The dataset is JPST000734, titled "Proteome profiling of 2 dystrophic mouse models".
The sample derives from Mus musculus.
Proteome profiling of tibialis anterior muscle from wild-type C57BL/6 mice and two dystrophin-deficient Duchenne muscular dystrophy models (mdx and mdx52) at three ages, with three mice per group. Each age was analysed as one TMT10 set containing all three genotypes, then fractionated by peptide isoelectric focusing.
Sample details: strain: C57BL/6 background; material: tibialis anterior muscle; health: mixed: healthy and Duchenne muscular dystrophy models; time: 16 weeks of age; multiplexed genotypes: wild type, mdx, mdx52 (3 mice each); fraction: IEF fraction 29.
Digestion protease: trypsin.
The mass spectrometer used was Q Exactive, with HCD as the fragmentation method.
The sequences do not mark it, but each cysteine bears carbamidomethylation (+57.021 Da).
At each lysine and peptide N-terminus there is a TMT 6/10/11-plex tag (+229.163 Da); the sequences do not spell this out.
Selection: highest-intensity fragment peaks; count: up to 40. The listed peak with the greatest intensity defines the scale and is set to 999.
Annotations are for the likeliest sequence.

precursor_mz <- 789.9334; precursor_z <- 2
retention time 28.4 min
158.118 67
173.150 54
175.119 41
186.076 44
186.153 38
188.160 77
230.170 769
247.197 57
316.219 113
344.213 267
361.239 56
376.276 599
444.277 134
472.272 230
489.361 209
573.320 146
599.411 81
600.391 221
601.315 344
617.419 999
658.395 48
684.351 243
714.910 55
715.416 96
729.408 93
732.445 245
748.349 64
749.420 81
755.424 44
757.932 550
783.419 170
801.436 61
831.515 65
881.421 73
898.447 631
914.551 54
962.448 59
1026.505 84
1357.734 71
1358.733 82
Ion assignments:
376.276 → y1 +K
489.361 → y2 +I
617.419 → y3 +Q
732.445 → y4 +N[Deamidated]
831.515 → y5 +V
344.213 → b1 +N
472.272 → b2 +Q
601.315 → b3 +E
748.349 → b4 +M[Oxidation]
962.448 → b6 +VN[Deamidated]
599.411 → y3-H2O
600.391 → y3-NH3
715.416 → y4-NH3
914.551 → y6-CH4SO
684.351 → b4-CH4SO
783.419 → b5-CH4SO
898.447 → b6-CH4SO
1026.505 → b7-CH4SO
316.219 → a1
444.277 → a2
573.320 → a3
757.932 → precursor-CH4SO²⁺
230.170 → tag ion
ID: NQEM[Oxidation]VN[Deamidated]QIK, 99%
Modified residues: oxidation on M4 and deamidation on N6
Precursor error: +2.1 ppm
Cleavages seen: 8 of 8
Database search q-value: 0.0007
Protein: Nebulin (Neb, A0A571BF58)
Observed mass: 1577.852 Da
Residues whose order the peaks leave open: none